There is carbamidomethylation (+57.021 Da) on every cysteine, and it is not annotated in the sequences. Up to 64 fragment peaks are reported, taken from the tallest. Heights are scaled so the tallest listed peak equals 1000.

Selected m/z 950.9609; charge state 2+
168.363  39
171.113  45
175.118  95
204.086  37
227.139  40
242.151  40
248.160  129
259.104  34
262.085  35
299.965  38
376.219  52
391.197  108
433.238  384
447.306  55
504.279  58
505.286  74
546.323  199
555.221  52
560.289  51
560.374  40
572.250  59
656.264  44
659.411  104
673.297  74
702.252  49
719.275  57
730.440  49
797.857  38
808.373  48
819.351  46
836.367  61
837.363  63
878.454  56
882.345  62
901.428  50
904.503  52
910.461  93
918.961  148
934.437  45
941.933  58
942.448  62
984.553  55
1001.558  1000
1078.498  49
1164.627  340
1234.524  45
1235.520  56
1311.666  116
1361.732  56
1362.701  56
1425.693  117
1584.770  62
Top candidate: LGM(ox)GTNM(ox)YPSSALLGQTK
P(correct): 0.99
Mods: oxidation on M3 and oxidation on M7
Elemental formula: C80H133N21O28S2
Precursor error: +0.1 ppm
Intensity explained: 64%
Labelled peaks:
171.113 b2
248.160 y2
262.085 NM(ox) internal
376.219 y3
433.238 y4
546.323 y5
572.250 b6-H2O
659.411 y6
673.297 b7-CH4SO
719.275 b7-H2O
730.440 y7
882.345 b8-H2O
904.503 y9
918.961 precursor-CH4SO 2+
942.448 precursor-NH3 2+
984.553 y10-NH3
1001.558 y10
1164.627 y11
1311.666 y12
1425.693 y13

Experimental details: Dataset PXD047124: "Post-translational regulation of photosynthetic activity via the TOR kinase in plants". This sample is of Nicotiana benthamiana origin. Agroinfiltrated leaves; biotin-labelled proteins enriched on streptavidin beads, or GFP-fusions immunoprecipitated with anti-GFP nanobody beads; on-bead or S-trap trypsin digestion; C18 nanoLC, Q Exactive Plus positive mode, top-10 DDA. Protease for the digest: trypsin. MS/MS fragmentation: HCD.